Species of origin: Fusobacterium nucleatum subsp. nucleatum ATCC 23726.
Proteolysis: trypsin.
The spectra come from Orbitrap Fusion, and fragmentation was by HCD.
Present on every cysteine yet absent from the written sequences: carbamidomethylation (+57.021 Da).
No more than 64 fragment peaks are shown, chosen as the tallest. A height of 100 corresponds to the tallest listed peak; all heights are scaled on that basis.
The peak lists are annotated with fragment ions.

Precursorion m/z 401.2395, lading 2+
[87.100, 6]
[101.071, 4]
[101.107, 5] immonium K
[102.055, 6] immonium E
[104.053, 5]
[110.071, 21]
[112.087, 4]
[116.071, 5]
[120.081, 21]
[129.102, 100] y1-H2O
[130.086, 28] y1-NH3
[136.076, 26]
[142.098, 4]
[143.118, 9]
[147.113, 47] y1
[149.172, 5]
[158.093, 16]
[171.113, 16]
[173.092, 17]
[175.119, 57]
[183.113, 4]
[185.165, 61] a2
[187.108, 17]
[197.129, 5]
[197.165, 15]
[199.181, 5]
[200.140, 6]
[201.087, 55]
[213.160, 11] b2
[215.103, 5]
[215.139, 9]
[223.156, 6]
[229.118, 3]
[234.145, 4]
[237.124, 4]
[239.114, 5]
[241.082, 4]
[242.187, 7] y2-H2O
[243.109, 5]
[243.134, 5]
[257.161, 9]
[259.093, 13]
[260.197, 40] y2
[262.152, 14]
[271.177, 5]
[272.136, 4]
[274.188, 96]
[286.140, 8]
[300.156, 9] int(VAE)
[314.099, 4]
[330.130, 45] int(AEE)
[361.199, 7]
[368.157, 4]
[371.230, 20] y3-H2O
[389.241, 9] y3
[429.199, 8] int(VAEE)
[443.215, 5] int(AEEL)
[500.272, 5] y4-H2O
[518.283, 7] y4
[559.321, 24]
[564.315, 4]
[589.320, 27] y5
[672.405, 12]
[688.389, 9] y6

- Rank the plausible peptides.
  IVAEELK (confidence 0.99)

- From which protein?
  Tex-like protein N-terminal domain protein (HMPREF0397_1448, D5RE13), residues 7 to 13; it is shared, with other genes numbering 1.

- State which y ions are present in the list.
  y1, y2, y3, y4, y5 and y6.